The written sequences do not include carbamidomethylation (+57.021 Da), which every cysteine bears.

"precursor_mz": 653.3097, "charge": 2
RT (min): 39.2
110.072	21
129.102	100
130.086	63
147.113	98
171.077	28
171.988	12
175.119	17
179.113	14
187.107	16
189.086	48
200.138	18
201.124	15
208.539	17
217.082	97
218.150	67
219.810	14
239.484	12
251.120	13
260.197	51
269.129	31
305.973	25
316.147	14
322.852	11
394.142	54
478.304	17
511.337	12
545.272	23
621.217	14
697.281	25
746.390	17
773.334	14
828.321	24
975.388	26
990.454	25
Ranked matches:
1. TDVEDHMFIAK 0.99
PTMs: none
Chemical formula: C57H88N14O19S
Calculated monoisotopic mass: 1304.6071 Da
Precursor mass error: -1.7 ppm
Explained intensity: 62%
Cleavages seen: 7 of 10
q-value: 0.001
From protein: Cytosolic 10-formyltetrahydrofolate dehydrogenase (ALDH1L1, O75891)
Residues: 792-802
Order taken from the database: T1-D2, E4-H6
Assignments: 110.07: imm. H, 129.10: y1-H2O, 130.09: y1-NH3, 147.11: y1, 189.09: a2, 200.14: y2-H2O, 201.12: y2-NH3, 217.08: b2, 218.15: y2, 316.15: b3, 478.30: y4, 545.27: y9 2+, 697.28: b6, 828.32: b7, 975.39: b8

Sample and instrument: Sample species: Homo sapiens. Experimental condition: run type: fraction series; material: kidney cortex biopsy, pooled; fraction: gel slice 23. The sample was digested using trypsin. Spectra were acquired on Q Exactive HF.